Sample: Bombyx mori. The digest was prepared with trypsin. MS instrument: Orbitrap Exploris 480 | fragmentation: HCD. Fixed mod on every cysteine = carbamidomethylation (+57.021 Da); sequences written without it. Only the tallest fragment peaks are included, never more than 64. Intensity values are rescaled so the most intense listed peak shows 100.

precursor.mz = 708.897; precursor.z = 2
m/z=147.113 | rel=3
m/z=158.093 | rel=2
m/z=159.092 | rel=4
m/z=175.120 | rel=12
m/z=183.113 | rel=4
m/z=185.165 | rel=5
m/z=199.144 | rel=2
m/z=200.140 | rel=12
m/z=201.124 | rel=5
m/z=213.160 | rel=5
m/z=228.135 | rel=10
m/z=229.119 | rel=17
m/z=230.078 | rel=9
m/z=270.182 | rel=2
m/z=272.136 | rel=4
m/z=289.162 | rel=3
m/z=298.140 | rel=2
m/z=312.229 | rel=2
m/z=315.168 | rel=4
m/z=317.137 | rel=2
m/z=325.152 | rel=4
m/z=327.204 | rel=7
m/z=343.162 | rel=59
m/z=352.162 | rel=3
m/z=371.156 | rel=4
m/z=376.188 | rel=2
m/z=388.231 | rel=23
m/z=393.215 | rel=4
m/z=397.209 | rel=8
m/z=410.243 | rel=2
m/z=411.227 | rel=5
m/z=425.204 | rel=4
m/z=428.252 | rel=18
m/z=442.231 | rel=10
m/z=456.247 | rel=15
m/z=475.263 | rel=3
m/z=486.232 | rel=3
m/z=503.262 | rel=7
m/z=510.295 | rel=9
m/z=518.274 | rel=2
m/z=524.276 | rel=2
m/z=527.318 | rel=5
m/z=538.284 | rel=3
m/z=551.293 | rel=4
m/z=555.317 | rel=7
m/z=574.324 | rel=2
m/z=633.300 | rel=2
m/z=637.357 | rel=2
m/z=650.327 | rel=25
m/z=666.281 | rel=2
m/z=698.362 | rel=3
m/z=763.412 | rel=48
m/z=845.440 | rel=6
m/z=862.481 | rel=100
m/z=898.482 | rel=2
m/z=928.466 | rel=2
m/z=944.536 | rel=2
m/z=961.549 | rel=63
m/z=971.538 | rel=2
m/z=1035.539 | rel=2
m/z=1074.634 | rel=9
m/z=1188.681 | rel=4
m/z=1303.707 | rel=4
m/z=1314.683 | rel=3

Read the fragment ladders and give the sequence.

Precursor m/z 708.897, charge 2+, neutral mass 1415.779 Da.

y series, read from the C-terminus, starting from water plus a proton (19.018):
y1 175.120: +156.102 = R
y2 289.162: +114.042 = N
y3 388.231: +99.069 = V
y4 503.262: +115.031 = D
y5 650.327: +147.065 = F
y6 763.412: +113.085 = L/I
y7 862.481: +99.069 = V
y8 961.549: +99.068 = V
y9 1074.634: +113.085 = L/I
y10 1188.681: +114.047 = N
y11 1303.707: +115.026 = D
Delta (MH+ - last y): 113.08 = L/I

The b series is read from the N-terminus and starts from a proton (1.007):
b2 229.119: +228.112 = a mass that would fit D + L/I, or E + V, or M + P
b3 343.162: +114.043 = N
b4 456.247: +113.085 = L/I
b5 555.317: +99.070 = V

The matched peptide reads LDNLVVIFDVNR and has a calculated mass of 1415.777 Da. These steps cannot tell L from I.

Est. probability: 99%
Annotated peaks:
y1: 175.120
y2: 289.162
y3: 388.231
y4: 503.262
y5: 650.327
y6: 763.412
y7: 862.481
y8: 961.549
y9: 1074.634
y10: 1188.681
y11: 1303.707
b2: 229.119
b3: 343.162
b4: 456.247
b5: 555.317
y1-NH3: 158.093
y2-NH3: 272.136
y4-NH3: 486.232
y5-NH3: 633.300
b3-H2O: 325.152
b5-NH3: 538.284
b6-NH3: 637.357
a2: 201.124
a3: 315.168
a4: 428.252
a5: 527.318
internal-LV-CO: 185.165
internal-VV: 199.144
internal-NL-CO: 200.140
internal-LV: 213.160
internal-NL: 228.135
internal-DN: 230.078
internal-LVV: 312.229
internal-NLV: 327.204
internal-IFD: 376.188
internal-DNLV: 442.231